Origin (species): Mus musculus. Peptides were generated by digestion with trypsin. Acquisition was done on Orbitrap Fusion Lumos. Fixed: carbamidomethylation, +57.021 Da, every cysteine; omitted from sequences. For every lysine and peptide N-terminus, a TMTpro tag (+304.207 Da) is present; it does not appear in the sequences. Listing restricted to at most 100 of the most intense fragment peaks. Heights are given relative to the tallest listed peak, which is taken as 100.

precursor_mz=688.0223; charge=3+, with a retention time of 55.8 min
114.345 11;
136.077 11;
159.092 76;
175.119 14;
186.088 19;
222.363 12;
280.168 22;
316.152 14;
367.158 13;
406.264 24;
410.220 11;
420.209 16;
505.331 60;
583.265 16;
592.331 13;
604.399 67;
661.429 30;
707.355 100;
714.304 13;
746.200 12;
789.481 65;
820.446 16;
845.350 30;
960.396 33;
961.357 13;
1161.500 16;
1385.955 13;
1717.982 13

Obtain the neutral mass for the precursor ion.
Neutral mass: 2061.045 Da; formula: (m/z − 1.00728) × 3.

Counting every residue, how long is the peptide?
It has 16 residues.

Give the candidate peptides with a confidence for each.
* TVVGQITVDMMYGGMR: confident, 99%

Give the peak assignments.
[(175.12, "y1"), (420.21, "y4"), (583.27, "y5"), (714.30, "y6"), (845.35, "y7"), (406.26, "b1"), (505.33, "b2"), (604.40, "b3"), (661.43, "b4"), (789.48, "b5"), (186.09, "internal-GQ"), (316.15, "internal-TVD"), (136.08, "immonium Y")]

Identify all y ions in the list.
y1, y4, y5, y6 and y7.

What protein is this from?
Citrate synthase, mitochondrial (Cs, Q9CZU6), residues 58 to 73; the same sequence is also encoded elsewhere (other genes: 1).

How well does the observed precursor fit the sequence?
+3.3 ppm, based on a calculated m/z of 688.0200.